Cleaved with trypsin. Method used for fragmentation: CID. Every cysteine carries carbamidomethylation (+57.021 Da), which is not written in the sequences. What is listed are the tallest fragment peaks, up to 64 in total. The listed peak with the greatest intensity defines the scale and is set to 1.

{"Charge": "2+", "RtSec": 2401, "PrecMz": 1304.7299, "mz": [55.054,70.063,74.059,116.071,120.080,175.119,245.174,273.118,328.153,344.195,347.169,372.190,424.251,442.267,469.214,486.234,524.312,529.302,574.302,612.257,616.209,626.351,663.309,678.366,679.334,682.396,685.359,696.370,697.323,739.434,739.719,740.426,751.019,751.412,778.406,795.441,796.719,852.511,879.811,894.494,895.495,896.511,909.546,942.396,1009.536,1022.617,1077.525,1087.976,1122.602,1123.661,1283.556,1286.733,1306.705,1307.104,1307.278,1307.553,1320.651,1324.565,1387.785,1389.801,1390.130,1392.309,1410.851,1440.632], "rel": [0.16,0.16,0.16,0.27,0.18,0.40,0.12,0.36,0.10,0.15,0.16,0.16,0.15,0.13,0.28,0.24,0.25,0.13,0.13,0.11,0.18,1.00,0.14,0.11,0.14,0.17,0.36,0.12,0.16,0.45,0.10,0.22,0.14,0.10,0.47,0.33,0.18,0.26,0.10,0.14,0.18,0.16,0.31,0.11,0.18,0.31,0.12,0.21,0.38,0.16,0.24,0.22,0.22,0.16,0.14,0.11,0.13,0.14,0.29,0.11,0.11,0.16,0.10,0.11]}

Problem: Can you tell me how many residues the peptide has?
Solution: 25 residues.

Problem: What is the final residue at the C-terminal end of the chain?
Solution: Residue: lysine (K).

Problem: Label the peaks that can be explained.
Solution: 442.27 -> y(4)+ | 529.30 -> y(5)+ | 626.35 -> y(6)+ | 739.43 -> y(7)+ | 852.51 -> y(8)+ | 909.55 -> y(9)+ | 1022.62 -> y(10)+ | 1123.66 -> y(11)+ | 1286.73 -> y(12)+ | 1387.79 -> y(13)+ | 273.12 -> b(3)+ | 372.19 -> b(4)+ | 486.23 -> b(5)+ | 696.37 -> b(7)+ | 795.44 -> b(8)+ | 894.49 -> b(9)+ | 1009.54 -> b(10)+ | 1122.60 -> b(11)+ | 424.25 -> y(4)-H2O+ | 678.37 -> b(7)-H2O+ | 679.33 -> b(7)-NH3+ | 778.41 -> b(8)-NH3+ | 74.06 -> a(1)+ | 344.20 -> a(4)+ | 524.31 -> PLVVD internal | 70.06 -> Imm-P

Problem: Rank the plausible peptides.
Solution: TGNVNPLVVDLVTYTLGLLPSPTPK
Estimated confidence: very high, 99%
Could also be: nothing close

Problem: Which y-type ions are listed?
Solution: y4, y5, y6, y7, y8, y9, y10, y11, y12 and y13.